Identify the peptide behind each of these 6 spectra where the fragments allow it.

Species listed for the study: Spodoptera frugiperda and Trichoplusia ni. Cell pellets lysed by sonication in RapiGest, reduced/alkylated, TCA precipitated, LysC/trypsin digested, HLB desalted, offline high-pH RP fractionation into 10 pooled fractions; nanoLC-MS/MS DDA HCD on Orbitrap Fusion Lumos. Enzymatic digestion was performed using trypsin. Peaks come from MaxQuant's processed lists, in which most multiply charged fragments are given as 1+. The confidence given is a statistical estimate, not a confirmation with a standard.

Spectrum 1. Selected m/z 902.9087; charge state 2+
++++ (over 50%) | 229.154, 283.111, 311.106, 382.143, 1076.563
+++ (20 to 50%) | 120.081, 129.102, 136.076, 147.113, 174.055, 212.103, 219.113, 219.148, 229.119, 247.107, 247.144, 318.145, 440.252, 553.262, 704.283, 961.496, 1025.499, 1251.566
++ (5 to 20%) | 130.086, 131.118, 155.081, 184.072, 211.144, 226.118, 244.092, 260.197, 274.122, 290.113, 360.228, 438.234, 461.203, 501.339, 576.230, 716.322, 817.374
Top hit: M[+15.9949]YAW[+31.9898]EPSFEDQILK
Est. probability: 0.40
Competing matches: another sequence or form (0.60)
Ion assignments: 147.113 is y1+ | 260.197 is y2+ | 501.339 is y4+ | 1076.563 is y9+ | 311.106 is b2+ | 382.143 is b3+ | 129.102 is y1-H2O+ | 130.086 is y1-NH3+ | 961.496 is y8-H2O+ | 247.107 is b2-CH4SO+ | 318.145 is b3-CH4SO+ | 283.111 is a2+ | 244.092 is int(DQ) | 290.113 is int(AW[+31.9898]) | 461.203 is int(EPSF) | 576.230 is int(PSFED) | 120.081 is immonium F | 136.076 is immonium Y

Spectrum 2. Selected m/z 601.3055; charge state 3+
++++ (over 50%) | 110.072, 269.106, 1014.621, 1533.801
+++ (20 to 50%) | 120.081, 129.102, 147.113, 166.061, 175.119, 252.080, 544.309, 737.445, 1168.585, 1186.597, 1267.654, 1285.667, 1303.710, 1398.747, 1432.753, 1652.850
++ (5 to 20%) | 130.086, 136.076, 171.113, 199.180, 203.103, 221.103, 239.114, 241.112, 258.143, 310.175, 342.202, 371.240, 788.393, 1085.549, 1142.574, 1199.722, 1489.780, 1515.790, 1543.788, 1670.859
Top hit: MHTESSDFLGGLRPVR
Est. probability: 0.90
Ion assignments: 175.119 is y1+ | 371.240 is y3+ | 1014.621 is y9+ | 1303.710 is y12+ | 1432.753 is y13+ | 1533.801 is y14+ | 1670.859 is y15+ | 269.106 is b2+ | 737.445 is y7-NH3+ | 1515.790 is y14-H2O+ | 1652.850 is y15-H2O+ | 241.112 is a2+ | 171.113 is int(LG) | 221.103 is int(HT-H2O) | 239.114 is int(HT) | 110.072 is immonium H | 120.081 is immonium F

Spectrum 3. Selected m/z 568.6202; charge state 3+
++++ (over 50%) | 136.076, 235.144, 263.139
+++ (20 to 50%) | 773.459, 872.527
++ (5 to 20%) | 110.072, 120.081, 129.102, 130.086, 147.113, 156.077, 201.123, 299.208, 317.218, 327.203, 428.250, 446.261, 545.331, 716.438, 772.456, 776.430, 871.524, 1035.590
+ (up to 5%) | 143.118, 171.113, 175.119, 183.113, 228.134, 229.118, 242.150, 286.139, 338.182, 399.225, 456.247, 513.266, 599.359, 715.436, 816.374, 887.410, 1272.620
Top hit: IQVDEDLTDEEVVAK isolated at M+1
Est. probability: 0.75
Competing matches: another sequence or form (0.25)
Ion assignments: 147.113 is y1+ | 317.218 is y3+ | 545.331 is y5+ | 242.150 is b2+ | 456.247 is b4+ | 129.102 is y1-H2O+ | 130.086 is y1-NH3+ | 201.123 is y2-NH3+ | 299.208 is y3-H2O+ | 428.250 is a4+

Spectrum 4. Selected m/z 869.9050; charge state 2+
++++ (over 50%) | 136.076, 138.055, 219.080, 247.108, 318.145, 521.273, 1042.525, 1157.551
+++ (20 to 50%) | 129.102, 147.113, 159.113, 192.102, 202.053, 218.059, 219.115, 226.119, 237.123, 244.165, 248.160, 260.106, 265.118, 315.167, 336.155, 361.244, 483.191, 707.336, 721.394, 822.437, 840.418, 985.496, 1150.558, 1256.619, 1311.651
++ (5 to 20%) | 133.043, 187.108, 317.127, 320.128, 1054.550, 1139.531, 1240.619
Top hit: YTAM[+15.9949]VN[+0.9840]GYTSLC[+57.0215]LTK
Est. probability: 0.90
Ion assignments: 147.113 is y1+ | 248.160 is y2+ | 361.244 is y3+ | 521.273 is y4+ | 721.394 is y6+ | 822.437 is y7+ | 985.496 is y8+ | 1042.525 is y9+ | 1157.551 is y10+ | 1256.619 is y11+ | 265.118 is b2+ | 336.155 is b3+ | 483.191 is b4+ | 129.102 is y1-H2O+ | 1139.531 is y10-H2O+ | 247.108 is b2-H2O+ | 318.145 is b3-H2O+ | 237.123 is a2+ | 219.080 is int(AM[+15.9949]) | 320.128 is int(TAM[+15.9949]) | 133.043 is immonium C(cam) | 136.076 is immonium Y

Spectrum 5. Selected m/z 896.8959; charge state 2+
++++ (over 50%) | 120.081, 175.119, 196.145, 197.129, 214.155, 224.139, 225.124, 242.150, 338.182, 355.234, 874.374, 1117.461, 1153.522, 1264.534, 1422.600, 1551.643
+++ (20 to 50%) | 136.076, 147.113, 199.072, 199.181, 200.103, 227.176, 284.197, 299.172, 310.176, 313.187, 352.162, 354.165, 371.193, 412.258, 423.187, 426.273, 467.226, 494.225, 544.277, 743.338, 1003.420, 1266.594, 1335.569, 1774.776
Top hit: QLEEYEEAGAN[+0.9840]FTYK
Est. probability: 0.30
Competing matches: another sequence or form (0.70)
Ion assignments: 147.113 is y1+ | 310.176 is y2+ | 1422.600 is y12+ | 1551.643 is y13+ | 242.150 is b2+ | 371.193 is b3+ | 224.139 is b2-H2O+ | 225.124 is b2-NH3+ | 354.165 is b3-NH3+ | 214.155 is a2+ | 200.103 is int(AGA) | 120.081 is immonium F | 136.076 is immonium Y

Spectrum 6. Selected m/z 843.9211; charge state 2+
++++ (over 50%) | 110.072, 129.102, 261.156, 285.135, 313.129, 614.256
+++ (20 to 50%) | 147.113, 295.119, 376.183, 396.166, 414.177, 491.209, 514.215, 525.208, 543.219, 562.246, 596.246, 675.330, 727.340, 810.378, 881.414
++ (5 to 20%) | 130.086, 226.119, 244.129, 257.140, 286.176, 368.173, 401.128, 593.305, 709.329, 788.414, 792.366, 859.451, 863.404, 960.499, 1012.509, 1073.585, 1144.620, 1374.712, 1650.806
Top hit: [+27.9949]-FHTEALTALLADDNK
Est. probability: 0.90
Ion assignments: 147.113 is y1+ | 261.156 is y2+ | 376.183 is y3+ | 491.209 is y4+ | 562.246 is y5+ | 675.330 is y6+ | 788.414 is y7+ | 859.451 is y8+ | 960.499 is y9+ | 1073.585 is y10+ | 1144.620 is y11+ | 1374.712 is y13+ | 313.129 is b2+ | 414.177 is b3+ | 543.219 is b4+ | 614.256 is b5+ | 727.340 is b6+ | 1012.509 is b9+ | 129.102 is y1-H2O+ | 130.086 is y1-NH3+ | 244.129 is y2-NH3+ | 295.119 is b2-H2O+ | 396.166 is b3-H2O+ | 525.208 is b4-H2O+ | 596.246 is b5-H2O+ | 709.329 is b6-H2O+ | 810.378 is b7-H2O+ | 881.414 is b8-H2O+ | 285.135 is a2+ | 286.176 is int(ALT) | 110.072 is immonium H